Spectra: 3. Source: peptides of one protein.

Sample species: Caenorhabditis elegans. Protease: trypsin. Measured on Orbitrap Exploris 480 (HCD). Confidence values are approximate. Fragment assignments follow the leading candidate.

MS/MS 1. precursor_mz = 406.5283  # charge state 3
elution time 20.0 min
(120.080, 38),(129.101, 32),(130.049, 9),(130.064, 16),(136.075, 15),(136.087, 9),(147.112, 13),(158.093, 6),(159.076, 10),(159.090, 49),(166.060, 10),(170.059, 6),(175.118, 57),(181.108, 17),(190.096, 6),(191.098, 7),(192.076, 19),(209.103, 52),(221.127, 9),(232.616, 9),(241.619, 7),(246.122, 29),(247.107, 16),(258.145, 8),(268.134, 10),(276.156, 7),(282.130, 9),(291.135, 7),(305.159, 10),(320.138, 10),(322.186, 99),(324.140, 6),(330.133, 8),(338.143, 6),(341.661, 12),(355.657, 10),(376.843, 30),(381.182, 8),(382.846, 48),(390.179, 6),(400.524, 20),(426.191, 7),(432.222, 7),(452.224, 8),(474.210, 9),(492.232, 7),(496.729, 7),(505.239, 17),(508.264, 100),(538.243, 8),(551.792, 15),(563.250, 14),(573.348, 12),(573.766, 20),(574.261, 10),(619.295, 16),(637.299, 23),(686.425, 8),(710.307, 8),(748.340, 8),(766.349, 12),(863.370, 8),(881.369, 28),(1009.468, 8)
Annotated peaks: 175.12 (y(1) +R); 322.19 (y(2) +F); 508.26 (y(3) +W); 766.35 (y(5) +EE); 881.37 (y(6) +D); 1009.47 (y(7) +K); 505.24 (y(7)(2+)); 573.77 (y(8)(2+) +H); 382.85 (y(8)(3+)); 209.10 (b(2) +AH); 452.22 (b(4) +KD); 291.14 (b(5)(2+) +E); 710.31 (b(6) +E); 355.66 (b(6)(2+)); 158.09 (y(1)-17); 305.16 (y(2)-17); 246.12 (y(3)-17(2+)); 619.30 (y(4)-18); 748.34 (y(5)-18); 863.37 (y(6)-18); 496.73 (y(7)-17(2+)); 563.25 (b(5)-18); 282.13 (b(5)-18(2+)); 181.11 (a(2)); 400.52 (p-18(3+)); 120.08 (immonium F); 159.09 (immonium W)
Interpretation: AHKDEEWFR
Est. probability: 99%
Other possibilities: none in contention

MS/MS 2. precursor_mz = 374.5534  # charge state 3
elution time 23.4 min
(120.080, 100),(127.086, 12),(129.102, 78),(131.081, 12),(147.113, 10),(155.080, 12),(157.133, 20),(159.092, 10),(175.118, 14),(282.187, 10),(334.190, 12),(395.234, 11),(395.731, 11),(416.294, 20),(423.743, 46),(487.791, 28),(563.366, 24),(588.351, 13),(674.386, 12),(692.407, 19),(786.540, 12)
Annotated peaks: 147.11 (y(1) +K); 416.29 (y(3) +IR); 563.37 (y(4) +F); 282.19 (y(4)(2+)); 692.41 (y(5) +E); 395.23 (y(6)(2+) +P); 423.74 (y(7)(2+) +G); 487.79 (y(8)(2+) +K); 129.10 (y(1)-18); 127.09 (internal-GP-28); 155.08 (internal-GP); 120.08 (immonium F)
Interpretation: FKGPEFIRK
Est. probability: 99%
Other possibilities: none in contention

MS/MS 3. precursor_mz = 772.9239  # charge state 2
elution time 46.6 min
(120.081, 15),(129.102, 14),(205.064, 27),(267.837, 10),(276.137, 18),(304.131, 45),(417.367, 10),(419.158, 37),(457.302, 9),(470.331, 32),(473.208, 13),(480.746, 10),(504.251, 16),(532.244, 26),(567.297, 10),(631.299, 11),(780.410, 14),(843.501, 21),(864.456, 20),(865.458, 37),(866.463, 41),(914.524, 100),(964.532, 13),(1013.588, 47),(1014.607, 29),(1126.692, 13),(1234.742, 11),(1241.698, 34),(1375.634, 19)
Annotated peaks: 470.33 (y(4)); 843.50 (y(8)); 914.52 (y(9) +A); 1013.59 (y(10) +V); 1126.69 (y(11) +L); 1241.70 (y(12) +D); 205.06 (b(2) +M[Oxidation]G); 304.13 (b(3) +V); 419.16 (b(4) +D); 532.24 (b(5) +L); 631.30 (b(6) +V); 129.10 (y(1)-18); 276.14 (a(3))
Interpretation: M[Oxidation]GVDLVAASTNPLIK
Est. probability: 99%
Other possibilities: none in contention

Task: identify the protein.
Serrate RNA effector molecule homolog (srrt-1, Q966L5).

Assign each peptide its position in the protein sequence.
AHKDEEWFR (125-133), MGVDLVAASTNPLIK (399-413), FKGPEFIRK (584-592).

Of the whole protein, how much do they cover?
The sequence coverage is 33 of 712 residues, equal to 5%.